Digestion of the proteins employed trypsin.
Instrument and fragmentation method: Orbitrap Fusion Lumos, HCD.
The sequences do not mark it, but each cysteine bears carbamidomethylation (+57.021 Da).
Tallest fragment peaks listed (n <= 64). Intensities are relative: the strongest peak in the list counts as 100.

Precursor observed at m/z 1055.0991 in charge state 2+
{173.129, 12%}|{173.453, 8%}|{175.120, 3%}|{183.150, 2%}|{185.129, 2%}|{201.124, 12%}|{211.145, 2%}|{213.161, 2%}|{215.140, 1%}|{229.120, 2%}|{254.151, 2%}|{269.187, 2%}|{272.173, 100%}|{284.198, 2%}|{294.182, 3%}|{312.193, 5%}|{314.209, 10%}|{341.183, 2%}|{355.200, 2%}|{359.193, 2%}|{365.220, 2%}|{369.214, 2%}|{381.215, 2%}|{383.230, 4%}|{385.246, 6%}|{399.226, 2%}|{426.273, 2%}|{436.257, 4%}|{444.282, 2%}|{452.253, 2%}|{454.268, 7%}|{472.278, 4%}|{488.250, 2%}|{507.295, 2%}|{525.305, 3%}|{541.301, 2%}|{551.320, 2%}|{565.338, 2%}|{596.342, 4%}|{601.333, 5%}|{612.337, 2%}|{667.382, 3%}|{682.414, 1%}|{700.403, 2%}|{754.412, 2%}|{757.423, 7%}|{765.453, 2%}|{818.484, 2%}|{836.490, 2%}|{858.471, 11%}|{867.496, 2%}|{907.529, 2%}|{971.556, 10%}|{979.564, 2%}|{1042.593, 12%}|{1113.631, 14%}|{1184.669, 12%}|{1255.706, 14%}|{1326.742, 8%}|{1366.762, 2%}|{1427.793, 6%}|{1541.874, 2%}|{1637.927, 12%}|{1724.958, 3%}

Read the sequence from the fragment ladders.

The precursor has m/z 1055.0991 and charge 2+, which gives a neutral mass of 2108.184 Da.

y ladder (C-terminus first), start = water + proton (19.018):
y1 175.120: +156.102 = R
y2 272.173: +97.053 = P
y4 488.250: +216.077 = possibly D + T, or E + S (order not shown)
y5 601.333: +113.083 = L/I
y6 700.403: +99.070 = V
y7 757.423: +57.020 = G
y8 858.471: +101.048 = T
y9 971.556: +113.085 = L/I
y10 1042.593: +71.037 = A
y11 1113.631: +71.038 = A
y12 1184.669: +71.038 = A
y13 1255.706: +71.037 = A
y14 1326.742: +71.036 = A
y15 1427.793: +101.051 = T
y17 1637.927: +210.134 = possibly L/I + P (order not shown)
y18 1724.958: +87.031 = S
Last y -> MH+ (whole peptide): 384.23 = a stretch that the mass alone does not identify

b series, N-terminal end first, starting from the mass of a proton (1.007):
b2 201.124: +200.117 = possibly L/I + S, or T + V (order not shown)
b3 314.209: +113.085 = L/I
b4 385.246: +71.037 = A
b5 472.278: +87.032 = S
b7 682.414: +210.136 = possibly L/I + P (order not shown)

Sequence with mass gaps: (200.117 Da)LAS(210.136 Da)TAAAAALTGVL(216.077 Da)PR. L stands for leucine or isoleucine, which have the same mass.

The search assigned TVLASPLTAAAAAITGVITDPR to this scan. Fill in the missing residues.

200.117: TV, 200.116 by calculation
210.136: PL, 210.137 by calculation
216.077: TD, 216.075 by calculation
Total: 2108.184 Da calculated, 2108.184 Da from the precursor.

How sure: 0.99
Fragment matches:
a2+: 173.129
y1+: 175.120
internal PL-CO: 183.150
internal LA: 185.129
b2+: 201.124
internal PL: 211.145
internal VL: 213.161
internal LT: 215.140
y2+: 272.173
internal VLA: 284.198
internal PLT-H2O: 294.182
internal PLT: 312.193
b3+: 314.209
internal LASP: 369.214
internal PLTA: 383.230
b4+: 385.246
internal SPLT: 399.226
a5+: 444.282
b5-H2O+: 454.268
b5+: 472.278
y4+: 488.250
internal PLTAAA: 525.305
b6-H2O+: 551.320
y5+: 601.333
b7+: 682.414
y6+: 700.403
y7+: 757.423
b8-H2O+: 765.453
b9-H2O+: 836.490
y8+: 858.471
b10-H2O+: 907.529
y9+: 971.556
y10+: 1042.593
y11+: 1113.631
y12+: 1184.669
y13+: 1255.706
y14+: 1326.742
y15+: 1427.793
y17+: 1637.927
y18+: 1724.958